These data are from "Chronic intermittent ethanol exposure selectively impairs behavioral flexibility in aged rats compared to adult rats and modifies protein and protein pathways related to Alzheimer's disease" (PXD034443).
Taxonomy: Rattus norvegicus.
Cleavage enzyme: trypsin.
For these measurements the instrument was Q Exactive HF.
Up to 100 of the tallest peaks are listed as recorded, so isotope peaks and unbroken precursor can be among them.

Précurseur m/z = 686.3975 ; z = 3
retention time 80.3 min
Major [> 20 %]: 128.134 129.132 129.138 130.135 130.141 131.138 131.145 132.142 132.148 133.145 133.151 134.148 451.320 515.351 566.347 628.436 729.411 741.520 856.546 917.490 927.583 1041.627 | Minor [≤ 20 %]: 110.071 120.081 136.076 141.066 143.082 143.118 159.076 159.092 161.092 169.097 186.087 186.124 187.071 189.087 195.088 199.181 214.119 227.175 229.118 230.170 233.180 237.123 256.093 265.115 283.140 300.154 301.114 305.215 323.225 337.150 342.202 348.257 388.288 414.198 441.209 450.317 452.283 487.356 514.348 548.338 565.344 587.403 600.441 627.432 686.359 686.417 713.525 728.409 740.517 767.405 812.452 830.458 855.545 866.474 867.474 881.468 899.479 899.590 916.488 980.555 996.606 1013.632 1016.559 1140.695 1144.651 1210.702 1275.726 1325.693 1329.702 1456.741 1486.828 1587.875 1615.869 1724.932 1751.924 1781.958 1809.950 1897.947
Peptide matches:
  [+304.2071]-PILLDANVSTYDK[+304.2071]	secure, 99%
Taxon: Rattus norvegicus
Measured neutral mass: 2056.171 Da
Specificity: one end was not made by the enzyme
Stretches of unproven order: P1-I2
Matched peaks: 451.320 = y1 +K[+304.2071] | 566.347 = y2 +D | 729.411 = y3 +Y | 830.458 = y4 +T | 917.490 = y5 +S | 1016.559 = y6 +V | 515.351 = b2 +[+304.2071]-PI | 628.436 = b3 +L | 741.520 = b4 +L | 856.546 = b5 +D | 927.583 = b6 +A | 1041.627 = b7 +N | 1140.695 = b8 +V | 548.338 = y2-H2O | 812.452 = y4-H2O | 899.479 = y5-H2O | 1210.702 = b9-NH3 | 487.356 = a2 | 600.441 = a3 | 713.525 = a4 | 899.590 = a6 | 1013.632 = a7 | 159.076 = int DA-CO | 161.092 = int ST-CO | 186.087 = int AN | 186.124 = int NV-CO | 187.071 = int DA | 189.087 = int ST | 199.181 = int IL-CO | 214.119 = int NV | 227.175 = int IL | 229.118 = int LD | 300.154 = int LDA | 301.114 = int DAN | 342.202 = int LLD | 414.198 = int LDAN | 136.076 = immonium Y | 305.215 = intact tag | 128.134 = tag reporter | 129.132 = tag reporter | 129.138 = tag reporter | 130.135 = tag reporter | 130.141 = tag reporter | 131.138 = tag reporter | 131.145 = tag reporter | 132.142 = tag reporter | 132.148 = tag reporter | 133.145 = tag reporter | 133.151 = tag reporter | 134.148 = tag reporter